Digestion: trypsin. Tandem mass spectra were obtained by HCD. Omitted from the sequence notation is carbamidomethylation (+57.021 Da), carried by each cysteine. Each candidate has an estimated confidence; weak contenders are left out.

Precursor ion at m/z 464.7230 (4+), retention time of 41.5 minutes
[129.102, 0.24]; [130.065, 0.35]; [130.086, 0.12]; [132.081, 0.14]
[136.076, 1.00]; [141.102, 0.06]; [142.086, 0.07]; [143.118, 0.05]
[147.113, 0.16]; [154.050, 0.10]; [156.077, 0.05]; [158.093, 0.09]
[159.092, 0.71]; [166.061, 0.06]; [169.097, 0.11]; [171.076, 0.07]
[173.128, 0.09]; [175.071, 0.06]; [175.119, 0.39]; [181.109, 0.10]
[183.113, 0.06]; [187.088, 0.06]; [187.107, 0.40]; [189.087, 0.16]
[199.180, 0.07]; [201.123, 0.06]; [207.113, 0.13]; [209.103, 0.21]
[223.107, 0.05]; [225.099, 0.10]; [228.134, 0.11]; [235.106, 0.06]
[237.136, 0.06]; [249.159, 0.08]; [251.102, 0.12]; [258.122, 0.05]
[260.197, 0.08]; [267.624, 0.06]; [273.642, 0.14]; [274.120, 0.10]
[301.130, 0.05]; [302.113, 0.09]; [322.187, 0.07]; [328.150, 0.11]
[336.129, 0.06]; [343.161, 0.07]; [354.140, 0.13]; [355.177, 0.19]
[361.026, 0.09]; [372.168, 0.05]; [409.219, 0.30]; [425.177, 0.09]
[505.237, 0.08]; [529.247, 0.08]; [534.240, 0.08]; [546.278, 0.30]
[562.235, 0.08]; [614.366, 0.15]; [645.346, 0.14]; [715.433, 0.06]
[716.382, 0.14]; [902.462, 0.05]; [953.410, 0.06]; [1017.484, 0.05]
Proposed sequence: SEHAHYLDWAVHSFR with an M+1 precursor
Conf.: 0.90
Mods: none
Molecular formula: C85H115N25O23
Bond coverage: 11 of 14
Precursor neutral mass: 1854.863 Da (M+1 peak)
Order not fixed by the main ion series: S1-H3, Y6-L7
Labelled peaks: y1+ 175.119; y2+ 322.187; y3+ 409.219; y4+ 546.278; y4++ 273.642; y5+ 645.346; y6+ 716.382; y7+ 902.462; y8+ 1017.484; b3+ 354.140; b4+ 425.177; b5+ 562.235; b8+ 953.410; y1-NH3+ 158.093; y4-NH3+ 529.247; b3-H2O+ 336.129; a2+ 189.087; a5+ 534.240; int HA-CO 181.109; int SF-CO 207.113; int HA 209.103; int HS 225.099; int SF 235.106; int VH 237.136; int WA 258.122; int DW-CO 274.120; int HY 301.130; int DW 302.113; int AHY 372.168; Imm-Y 136.076; Imm-W 159.092